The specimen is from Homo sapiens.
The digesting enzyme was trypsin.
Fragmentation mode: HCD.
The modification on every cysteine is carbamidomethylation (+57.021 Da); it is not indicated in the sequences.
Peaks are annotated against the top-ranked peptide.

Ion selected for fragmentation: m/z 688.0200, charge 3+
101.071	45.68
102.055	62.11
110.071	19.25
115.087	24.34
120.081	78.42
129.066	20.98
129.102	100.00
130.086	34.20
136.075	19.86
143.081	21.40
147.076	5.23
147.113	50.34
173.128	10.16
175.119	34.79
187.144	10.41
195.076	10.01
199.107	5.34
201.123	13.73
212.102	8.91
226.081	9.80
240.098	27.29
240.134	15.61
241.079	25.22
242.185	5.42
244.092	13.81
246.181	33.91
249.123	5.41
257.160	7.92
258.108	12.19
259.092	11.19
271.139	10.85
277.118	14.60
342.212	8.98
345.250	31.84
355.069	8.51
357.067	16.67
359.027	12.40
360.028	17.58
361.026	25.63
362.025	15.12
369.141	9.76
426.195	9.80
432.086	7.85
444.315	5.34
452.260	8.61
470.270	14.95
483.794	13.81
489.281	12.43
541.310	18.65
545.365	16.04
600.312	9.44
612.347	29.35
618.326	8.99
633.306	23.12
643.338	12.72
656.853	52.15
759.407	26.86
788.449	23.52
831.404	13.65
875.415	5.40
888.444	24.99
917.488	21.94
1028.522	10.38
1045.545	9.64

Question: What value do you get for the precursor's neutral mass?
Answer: 2061.038 Da, obtained as 3 × (m/z − 1.00728).

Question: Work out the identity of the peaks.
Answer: y1 +K at 147.113, y2 +V at 246.181, y3 +V at 345.250, y3²⁺ at 173.128, y4 +V at 444.315, y5 +T at 545.365, y7 +NE at 788.449, y8 +E at 917.488, y9 +Q at 1045.545, b2 +AA at 143.081, b3 +Q at 271.139, b5 +KA at 470.270, b6 +A at 541.310, b7 +A at 612.347, b8 +F at 759.407, b9 +E at 888.444, y1-H2O at 129.102, y1-NH3 at 130.086, y9-NH3 at 1028.522, b5-H2O at 452.260, a2 at 115.087, internal KAAA at 342.212, Imm-Q at 101.071, Imm-E at 102.055, Imm-F at 120.081

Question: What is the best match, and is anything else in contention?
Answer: AAQKAAAFEEQENETVVVK
Assignment confidence: very high, 99%

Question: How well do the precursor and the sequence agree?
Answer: Compared with the calculated m/z (688.0199), the error amounts to +0.2 ppm.

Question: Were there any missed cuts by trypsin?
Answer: 1 in total, after K4.

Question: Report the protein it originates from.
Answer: Talin-1 (TLN1, Q9Y490), residues 2473 to 2491.

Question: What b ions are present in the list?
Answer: b2, b3, b5, b6, b7, b8 and b9.